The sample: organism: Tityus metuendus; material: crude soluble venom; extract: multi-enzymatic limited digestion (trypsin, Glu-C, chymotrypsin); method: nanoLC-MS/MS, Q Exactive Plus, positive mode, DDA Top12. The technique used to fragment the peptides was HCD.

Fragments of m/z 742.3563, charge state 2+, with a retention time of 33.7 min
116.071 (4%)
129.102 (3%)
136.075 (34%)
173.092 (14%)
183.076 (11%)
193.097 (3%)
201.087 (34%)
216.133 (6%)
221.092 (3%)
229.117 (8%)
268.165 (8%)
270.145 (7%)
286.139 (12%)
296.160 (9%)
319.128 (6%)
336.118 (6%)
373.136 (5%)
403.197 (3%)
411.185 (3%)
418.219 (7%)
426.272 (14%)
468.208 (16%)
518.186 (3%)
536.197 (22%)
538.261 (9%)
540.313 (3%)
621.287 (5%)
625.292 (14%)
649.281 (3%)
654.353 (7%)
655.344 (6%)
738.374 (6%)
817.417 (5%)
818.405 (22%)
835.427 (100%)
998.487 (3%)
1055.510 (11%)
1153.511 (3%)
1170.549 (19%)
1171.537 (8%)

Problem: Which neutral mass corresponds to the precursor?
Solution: 1482.698 Da [(m/z − 1.00728) × 2].

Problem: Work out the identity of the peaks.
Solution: y4 = 538.261 | y5 +S = 625.292 | y6 +L = 738.374 | y7 +P = 835.427 | y7++ = 418.219 | y8 +Y = 998.487 | y9 +G = 1055.510 | y10 +D = 1170.549 | b2 +EA = 201.087 | b6 = 649.281 | y7-H2O = 817.417 | y7-NH3 = 818.405 | y10-NH3 = 1153.511 | b2-H2O = 183.076 | b3-H2O = 296.160 | b4-H2O = 411.185 | b5-H2O = 468.208 | a2 = 173.092 | a6 = 621.287 | internal-GY-CO = 193.097 | internal-SK = 216.133 | internal-GY = 221.092 | internal-LD = 229.117 | internal-LDG = 286.139 | internal-DGY = 336.118 | internal-PLSK = 426.272 | internal-PLSKN = 540.313 | internal-PLSKNN = 654.353 | immonium Y = 136.075

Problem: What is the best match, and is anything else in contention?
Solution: EALDGYPLSKNNY, probability 99%

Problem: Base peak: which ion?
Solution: Peak m/z 835.427 -> y7: the last 7 residues (PLSKNNY), charge 1+.

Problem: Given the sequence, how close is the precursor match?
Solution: We calculate m/z 742.3568, so the error is -0.7 ppm.

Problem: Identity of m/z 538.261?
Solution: The peak at m/z 538.261 is y4: the last 4 residues (KNNY), charge 1+.

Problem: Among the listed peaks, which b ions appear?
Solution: b2 and b6.